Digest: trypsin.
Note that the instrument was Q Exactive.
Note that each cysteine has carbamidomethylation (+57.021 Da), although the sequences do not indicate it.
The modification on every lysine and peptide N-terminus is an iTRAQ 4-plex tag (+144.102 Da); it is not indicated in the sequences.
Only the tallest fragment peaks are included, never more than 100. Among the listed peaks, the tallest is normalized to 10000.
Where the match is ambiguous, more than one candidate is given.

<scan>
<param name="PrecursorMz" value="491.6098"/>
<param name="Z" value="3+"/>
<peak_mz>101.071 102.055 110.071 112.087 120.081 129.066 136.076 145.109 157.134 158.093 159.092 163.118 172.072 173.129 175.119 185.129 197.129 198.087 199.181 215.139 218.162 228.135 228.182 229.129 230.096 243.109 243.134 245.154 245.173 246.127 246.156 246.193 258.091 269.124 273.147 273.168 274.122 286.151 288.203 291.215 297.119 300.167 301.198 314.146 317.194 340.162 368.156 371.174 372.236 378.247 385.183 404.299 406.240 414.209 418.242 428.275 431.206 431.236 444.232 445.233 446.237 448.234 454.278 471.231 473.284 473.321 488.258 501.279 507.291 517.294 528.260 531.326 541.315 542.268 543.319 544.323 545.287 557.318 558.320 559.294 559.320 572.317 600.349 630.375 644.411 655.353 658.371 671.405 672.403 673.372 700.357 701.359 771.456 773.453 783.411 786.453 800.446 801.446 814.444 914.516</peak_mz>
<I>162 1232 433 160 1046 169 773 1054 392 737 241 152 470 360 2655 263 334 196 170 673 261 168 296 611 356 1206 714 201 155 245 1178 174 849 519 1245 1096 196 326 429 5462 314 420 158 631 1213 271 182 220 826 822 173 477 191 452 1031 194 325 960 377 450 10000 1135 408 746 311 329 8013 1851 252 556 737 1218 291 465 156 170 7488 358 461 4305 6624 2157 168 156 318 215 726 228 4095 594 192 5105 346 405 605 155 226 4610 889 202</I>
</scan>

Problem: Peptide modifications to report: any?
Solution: No.

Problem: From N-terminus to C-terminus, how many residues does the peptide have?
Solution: Number of residues: 13.

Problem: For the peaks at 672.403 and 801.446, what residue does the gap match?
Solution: That is a gap of 129.043, so it matches glutamate (E) (residue mass 129.043).

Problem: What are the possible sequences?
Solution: {"TAEILELAGNAAR": "very strong"}

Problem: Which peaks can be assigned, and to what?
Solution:
ion	m/z
y1	175.12
y4	431.24
y5	488.26
y6	559.29
b1	246.16
b2	317.19
b3	446.24
b4	559.32
b5	672.40
b6	801.45
y1-NH3	158.09
y2-NH3	229.13
y3-NH3	300.17
y4-NH3	414.21
y5-NH3	471.23
y6-NH3	542.27
y7-NH3	655.35
y8-H2O	783.41
b4-H2O	541.32
a1	218.16
a3	418.24
a4	531.33
a5	644.41
a6	773.45
internal AG-CO	101.07
internal AG	129.07
internal LA-CO	157.13
internal GN	172.07
internal LA	185.13
internal EI-CO	215.14
internal AGN	243.11
internal EI	243.13
internal AGNA	314.15
immonium E	102.06
immonium R-NH3	112.09
whole tag	145.11

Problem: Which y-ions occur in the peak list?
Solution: y1, y4, y5 and y6.

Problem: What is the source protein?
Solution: Histone H2A type 1-B (H2ac4, C0HKE1), residues 60 to 72 (not unique: other genes encoding it, 10).